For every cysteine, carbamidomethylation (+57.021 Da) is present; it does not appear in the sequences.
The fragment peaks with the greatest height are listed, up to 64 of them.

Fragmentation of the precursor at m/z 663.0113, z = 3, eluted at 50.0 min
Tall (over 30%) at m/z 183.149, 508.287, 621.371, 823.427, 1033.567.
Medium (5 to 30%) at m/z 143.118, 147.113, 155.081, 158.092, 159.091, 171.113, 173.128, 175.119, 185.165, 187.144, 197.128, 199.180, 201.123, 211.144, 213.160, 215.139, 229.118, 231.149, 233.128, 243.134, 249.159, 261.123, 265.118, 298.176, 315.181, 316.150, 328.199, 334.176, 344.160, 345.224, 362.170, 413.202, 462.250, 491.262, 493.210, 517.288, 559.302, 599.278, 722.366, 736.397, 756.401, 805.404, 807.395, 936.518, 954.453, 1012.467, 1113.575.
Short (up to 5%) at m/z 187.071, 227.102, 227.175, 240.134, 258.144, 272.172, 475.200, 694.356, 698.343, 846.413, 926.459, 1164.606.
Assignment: KWFPYTMPISDIYGLR
Certainty: near certain
Lower-ranked matches: n/a
PTMs: none; Elemental formula: C96H139N21O23S; Precursor mass error: +2.4 ppm; Bonds covered: 11 of 15
Peak identities:
175.12  y1
345.22  y3
508.29  y4
621.37  y5
736.40  y6
936.52  y8
1033.57  y9
517.29  y9 2+
315.18  b2
158.09  b2 2+
462.25  b3
559.30  b4
722.37  b5
954.45  b7
328.20  y3-NH3
491.26  y4-NH3
805.40  b6-H2O
926.46  a7
143.12  internal GL-CO
171.11  internal GL
173.13  internal IS-CO
183.15  internal PI-CO
201.12  internal IS
211.14  internal PI
229.12  internal DI
233.13  internal PY-CO
261.12  internal PY
265.12  internal YT
298.18  internal PIS
316.15  internal ISD
334.18  internal IYG
344.16  internal PYT-H2O
362.17  internal PYT
413.20  internal PISD
493.21  internal PYTM
159.09  Imm-W

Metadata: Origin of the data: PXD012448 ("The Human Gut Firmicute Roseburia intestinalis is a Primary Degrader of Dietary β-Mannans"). The sample is from Roseburia intestinalis L1-82. Conditions of this sample: strain: L1-82; genome: PRJNA30005; medium: YCFA with 0.5% glucose; time: mid-exponential phase. Peptides were generated by digestion with trypsin. MS instrument: Q Exactive | fragmentation: HCD.